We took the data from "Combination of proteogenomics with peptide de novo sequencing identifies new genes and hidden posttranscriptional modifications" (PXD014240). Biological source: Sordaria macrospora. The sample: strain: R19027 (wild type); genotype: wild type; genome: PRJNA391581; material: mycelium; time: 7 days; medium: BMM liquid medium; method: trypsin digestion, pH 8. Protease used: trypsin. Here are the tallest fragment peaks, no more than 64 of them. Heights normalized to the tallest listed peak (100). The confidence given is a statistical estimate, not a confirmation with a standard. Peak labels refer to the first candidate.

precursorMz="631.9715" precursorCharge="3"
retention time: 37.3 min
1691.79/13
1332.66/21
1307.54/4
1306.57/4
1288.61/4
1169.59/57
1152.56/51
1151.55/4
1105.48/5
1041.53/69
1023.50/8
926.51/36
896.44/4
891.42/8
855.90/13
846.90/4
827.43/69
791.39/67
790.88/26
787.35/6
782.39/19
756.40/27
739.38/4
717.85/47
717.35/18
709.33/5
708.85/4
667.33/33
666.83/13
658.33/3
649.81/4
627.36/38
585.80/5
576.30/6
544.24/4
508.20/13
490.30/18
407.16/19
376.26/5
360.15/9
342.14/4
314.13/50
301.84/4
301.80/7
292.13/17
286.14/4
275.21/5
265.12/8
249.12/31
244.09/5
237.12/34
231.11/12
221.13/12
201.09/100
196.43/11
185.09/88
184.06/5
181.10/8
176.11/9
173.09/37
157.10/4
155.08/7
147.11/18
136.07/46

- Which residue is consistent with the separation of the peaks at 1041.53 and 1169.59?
  gap=128.06; residue=glutamine (Q); residue mass=128.06

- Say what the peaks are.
  147.11 = y1, 157.10 = a2, 173.09 = int AE-CO, 185.09 = b2, 201.09 = int AE, 221.13 = int FT-CO, 231.11 = int FT-H2O, 237.12 = int TY-CO, 244.09 = int QD, 249.12 = int FT, 265.12 = int TY, 275.21 = y2, 286.14 = a3, 292.13 = int YQ, 314.13 = b3, 376.26 = y3, 407.16 = int YQD, 490.30 = y4, 508.20 = int TYQD, 544.24 = b5-H2O, 576.30 = y10-H2O++, 627.36 = y5, 666.83 = y11++, 708.85 = y12-NH3++, 717.35 = y12++, 756.40 = y6, 782.39 = y13-NH3++, 790.88 = y13++, 827.43 = y7, 846.90 = y14-NH3++, 926.51 = y8, 1041.53 = y9, 1152.56 = y10-NH3, 1169.59 = y10, 1332.66 = y11, 1691.79 = y14-H2O

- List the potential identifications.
  [Acetyl]-AAEFTYQDVAEHNTKK
Est. probability: 0.99

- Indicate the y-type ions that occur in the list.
  y1, y2, y3, y4, y5, y6, y7, y8, y9, y10, y11, y12 and y13.

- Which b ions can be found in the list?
  b2 and b3.

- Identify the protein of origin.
  Cytochrome b5 heme-binding domain-containing protein (SMACR_06333, A0A8S9A207), residues 2 to 17.

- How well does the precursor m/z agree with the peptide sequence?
  Computed m/z 631.9708, giving +1.2 ppm error.